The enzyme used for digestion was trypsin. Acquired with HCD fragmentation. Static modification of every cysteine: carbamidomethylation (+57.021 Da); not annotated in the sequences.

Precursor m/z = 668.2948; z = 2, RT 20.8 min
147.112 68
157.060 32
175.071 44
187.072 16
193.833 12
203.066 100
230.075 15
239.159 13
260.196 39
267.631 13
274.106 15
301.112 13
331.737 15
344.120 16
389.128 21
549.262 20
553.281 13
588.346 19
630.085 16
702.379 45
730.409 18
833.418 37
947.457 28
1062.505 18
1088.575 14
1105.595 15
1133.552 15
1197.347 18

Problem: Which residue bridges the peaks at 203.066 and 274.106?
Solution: Peak-to-peak difference 71.040; matches alanine (A), residue mass 71.037.

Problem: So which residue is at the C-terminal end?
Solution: Lysine (K)

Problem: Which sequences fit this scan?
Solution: SDADNMNNDVIK, secure

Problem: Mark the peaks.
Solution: 147.112 y1; 175.071 a2; 187.072 int. DA; 203.066 b2; 230.075 int. DN; 260.196 y2; 274.106 b3; 301.112 int. ADN; 344.120 int. NND; 389.128 b4; 588.346 y5; 702.379 y6; 833.418 y7; 947.457 y8; 1062.505 y9

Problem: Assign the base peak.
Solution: The signal at m/z 203.066 is annotated b2: the first 2 residues (SD), charge 1+.

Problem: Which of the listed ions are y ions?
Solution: y1, y2, y5, y6, y7, y8 and y9.

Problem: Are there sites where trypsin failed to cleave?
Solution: None.